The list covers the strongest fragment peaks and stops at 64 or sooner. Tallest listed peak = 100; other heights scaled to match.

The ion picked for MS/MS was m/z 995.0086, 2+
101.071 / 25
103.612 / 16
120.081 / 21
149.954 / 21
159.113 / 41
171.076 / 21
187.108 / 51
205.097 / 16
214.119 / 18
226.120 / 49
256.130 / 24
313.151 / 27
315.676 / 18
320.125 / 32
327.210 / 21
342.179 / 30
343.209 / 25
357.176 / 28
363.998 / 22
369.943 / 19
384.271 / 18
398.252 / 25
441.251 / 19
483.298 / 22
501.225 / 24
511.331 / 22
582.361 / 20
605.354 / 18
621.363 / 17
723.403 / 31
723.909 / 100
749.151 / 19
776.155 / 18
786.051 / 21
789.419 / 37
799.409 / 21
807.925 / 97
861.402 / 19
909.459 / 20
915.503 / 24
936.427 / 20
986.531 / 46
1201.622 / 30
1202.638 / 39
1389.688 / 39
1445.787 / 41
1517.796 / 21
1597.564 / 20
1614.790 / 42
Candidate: SVSTPQSTGSAATMTALAATK[Label:13C(6)15N(2)]
Conf.: 99%
Modified residues: a heavy SILAC label on K21
Formula: C75[13C]6H141N21[15N]2O32S
Mass error: +2.6 ppm
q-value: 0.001
From protein: Synergin gamma (SYNRG, Q9UMZ2)
Taxon: Homo sapiens
Neutral mass: 1988.003 Da
Stretches of unproven order: S1-V2, S3-T4, S7-T8, G9-A11, T13-T15, A19-K21
Peak annotations:
101.071  immonium Q
159.113  a2
187.108  b2
256.130  b3-18
313.151  int. PQS
327.210  y3
357.176  b4-18
398.252  y4
511.331  y5
582.361  y6
799.409  y17-17(2+)
807.925  y17(2+)
915.503  y9
986.531  y10
1201.622  y13
1389.688  y15
1517.796  y16

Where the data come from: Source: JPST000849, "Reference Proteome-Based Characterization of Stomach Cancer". The sample material stems from Homo sapiens. Conditions of this sample: strain: MKN-74; material: cells; health: stomach cancer; fraction: fraction 7. The enzyme used for digestion was trypsin. Acquired on Q Exactive with HCD.